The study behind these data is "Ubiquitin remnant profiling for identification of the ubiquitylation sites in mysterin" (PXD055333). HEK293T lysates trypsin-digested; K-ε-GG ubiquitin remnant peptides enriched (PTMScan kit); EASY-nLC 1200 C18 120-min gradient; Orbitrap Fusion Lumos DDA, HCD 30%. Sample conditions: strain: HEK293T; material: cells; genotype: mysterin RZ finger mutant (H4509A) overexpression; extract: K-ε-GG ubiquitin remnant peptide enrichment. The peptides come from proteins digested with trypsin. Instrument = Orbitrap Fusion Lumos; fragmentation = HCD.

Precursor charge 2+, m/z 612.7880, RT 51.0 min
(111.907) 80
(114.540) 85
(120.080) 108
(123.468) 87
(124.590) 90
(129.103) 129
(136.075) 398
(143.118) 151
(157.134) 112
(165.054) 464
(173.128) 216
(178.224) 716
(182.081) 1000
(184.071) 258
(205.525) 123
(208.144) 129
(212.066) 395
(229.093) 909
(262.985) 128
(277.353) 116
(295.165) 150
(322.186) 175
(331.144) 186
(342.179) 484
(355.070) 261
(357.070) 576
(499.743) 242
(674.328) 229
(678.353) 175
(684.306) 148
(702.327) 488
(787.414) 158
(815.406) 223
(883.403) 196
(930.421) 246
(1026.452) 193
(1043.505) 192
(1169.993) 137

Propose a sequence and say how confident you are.
* NNLK(gg)EC(cam)GLY [99%]

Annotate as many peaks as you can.
182.081 -> y1 | 295.165 -> y2 | 883.403 -> y6 | 229.093 -> b2 | 342.179 -> b3 | 930.421 -> b7 | 1043.505 -> b8 | 212.066 -> b2-NH3 | 1026.452 -> b8-NH3 | 331.144 -> internal-C(cam)GL | 136.075 -> immonium Y

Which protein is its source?
Guanine nucleotide-binding protein G(i) subunit alpha-3 (GNAI3, P08754), residues 346 to 354.

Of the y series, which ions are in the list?
y1, y2 and y6.

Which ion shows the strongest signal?
It is y1 at m/z 182.081: the last residue (Y), charge 1+.

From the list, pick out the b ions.
b2, b3, b7 and b8.